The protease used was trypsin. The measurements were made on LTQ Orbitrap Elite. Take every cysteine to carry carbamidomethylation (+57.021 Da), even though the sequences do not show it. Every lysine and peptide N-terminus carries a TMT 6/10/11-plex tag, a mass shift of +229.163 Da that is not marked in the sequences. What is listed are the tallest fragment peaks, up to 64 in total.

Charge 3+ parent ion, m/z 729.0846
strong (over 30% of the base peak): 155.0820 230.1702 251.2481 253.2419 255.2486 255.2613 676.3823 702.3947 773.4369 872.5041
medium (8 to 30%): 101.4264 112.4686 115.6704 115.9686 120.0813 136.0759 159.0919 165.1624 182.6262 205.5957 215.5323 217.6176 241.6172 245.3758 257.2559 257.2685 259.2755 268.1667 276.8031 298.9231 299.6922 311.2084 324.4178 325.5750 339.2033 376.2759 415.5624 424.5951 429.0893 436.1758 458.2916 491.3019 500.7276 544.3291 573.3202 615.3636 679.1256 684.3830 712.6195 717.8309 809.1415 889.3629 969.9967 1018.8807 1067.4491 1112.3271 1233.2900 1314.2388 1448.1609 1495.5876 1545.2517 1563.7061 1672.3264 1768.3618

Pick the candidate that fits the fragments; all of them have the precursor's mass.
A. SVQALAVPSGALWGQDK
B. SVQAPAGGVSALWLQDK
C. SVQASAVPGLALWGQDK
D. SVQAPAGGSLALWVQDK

C fits best. Match counts for b and y ions: 5 for A, 4 for B, 8 for C and 4 for D.

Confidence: 99%
Ion assignments: 159.0919 imm W; 230.1702 whole tag; 268.1667 int(AVP); 339.2033 int(PGLA); 376.2759 y1; 491.3019 y2; 544.3291 b3; 615.3636 b4; 676.3823 y4; 684.3830 b5-H2O; 702.3947 b5; 773.4369 b6; 872.5041 b7